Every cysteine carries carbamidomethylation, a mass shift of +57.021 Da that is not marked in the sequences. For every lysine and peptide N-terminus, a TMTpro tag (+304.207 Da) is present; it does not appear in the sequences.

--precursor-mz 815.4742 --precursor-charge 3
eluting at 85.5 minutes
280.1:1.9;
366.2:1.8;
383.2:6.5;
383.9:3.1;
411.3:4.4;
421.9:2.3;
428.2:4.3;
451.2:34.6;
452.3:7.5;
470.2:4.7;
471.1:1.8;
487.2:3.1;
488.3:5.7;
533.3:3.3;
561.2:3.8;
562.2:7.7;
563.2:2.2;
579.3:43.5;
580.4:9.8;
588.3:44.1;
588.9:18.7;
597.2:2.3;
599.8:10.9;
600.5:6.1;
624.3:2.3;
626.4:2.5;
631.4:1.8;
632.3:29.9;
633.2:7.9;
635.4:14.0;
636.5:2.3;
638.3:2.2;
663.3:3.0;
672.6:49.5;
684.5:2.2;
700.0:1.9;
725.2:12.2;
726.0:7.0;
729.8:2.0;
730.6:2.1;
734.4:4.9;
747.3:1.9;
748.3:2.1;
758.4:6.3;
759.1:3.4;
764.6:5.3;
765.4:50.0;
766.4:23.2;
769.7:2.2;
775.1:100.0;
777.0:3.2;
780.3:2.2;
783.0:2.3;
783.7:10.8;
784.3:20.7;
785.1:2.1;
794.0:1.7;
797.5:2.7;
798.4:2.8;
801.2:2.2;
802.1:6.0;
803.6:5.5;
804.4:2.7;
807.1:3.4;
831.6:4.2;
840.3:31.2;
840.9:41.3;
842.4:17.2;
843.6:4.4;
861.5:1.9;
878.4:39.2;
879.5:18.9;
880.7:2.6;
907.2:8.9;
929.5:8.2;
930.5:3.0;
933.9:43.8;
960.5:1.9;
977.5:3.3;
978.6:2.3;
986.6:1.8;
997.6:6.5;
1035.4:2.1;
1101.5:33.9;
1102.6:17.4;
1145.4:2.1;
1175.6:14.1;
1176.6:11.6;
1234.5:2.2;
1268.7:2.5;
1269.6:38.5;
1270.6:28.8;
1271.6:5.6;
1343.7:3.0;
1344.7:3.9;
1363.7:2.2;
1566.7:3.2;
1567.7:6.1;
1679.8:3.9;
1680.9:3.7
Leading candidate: LDVPISGDPAPTVIWQK
Chance of being right: 99%
Theoretical neutral mass: 2443.3972 Da | Precursor error: +1.5 ppm | Protein match: Myosin-binding protein C, cardiac-type (MYBPC3, Q14896) | Location: 669-685 | Order not shown by the fragments: L1-D2, P4-I5, P11-T12
Assigned peaks: y(1) = 451.2 | y(2) = 579.3 | y(3) = 765.4 | y(3)++ = 383.2 | y(4) = 878.4 | y(5) = 977.5 | y(7) = 1175.6 | y(7)++ = 588.3 | y(9) = 1343.7 | y(9)++ = 672.6 | y(11)++ = 758.4 | y(12)++ = 802.1 | y(14)++ = 907.2 | b(2) = 533.3 | b(3) = 632.3 | b(5) = 842.4 | b(6) = 929.5 | b(7) = 986.6 | b(8) = 1101.5 | b(9)++ = 599.8 | b(10) = 1269.6 | b(10)++ = 635.4 | b(12)++ = 734.4 | b(13) = 1566.7 | b(13)++ = 784.3 | b(14) = 1679.8 | b(14)++ = 840.9 | b(15)++ = 933.9 | b(16)++ = 997.6 | y(2)-H2O = 561.2 | y(2)-NH3 = 562.2 | y(3)-NH3 = 748.3 | b(12)-H2O++ = 725.2 | b(13)-H2O++ = 775.1 | y(1) 13C = 452.3 | y(2)-NH3 13C = 563.2 | y(2) 13C = 580.4 | b(3) 13C = 633.2 | y(3) 13C = 766.4 | y(4) 13C = 879.5 | b(6) 13C = 930.5 | y(5) 13C = 978.6 | b(8) 13C = 1102.6 | y(7) 13C = 1176.6 | b(10) 13C = 1270.6 | b(14) 13C = 1680.9

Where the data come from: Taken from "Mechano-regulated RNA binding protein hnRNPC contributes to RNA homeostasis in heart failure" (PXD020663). The sample analysed here came from Homo sapiens. The protein sample was treated with trypsin for digestion. How were the spectra acquired? On Orbitrap Fusion Lumos, using CID. Low-resolution MS/MS; allow 0.5 m/z on fragment masses.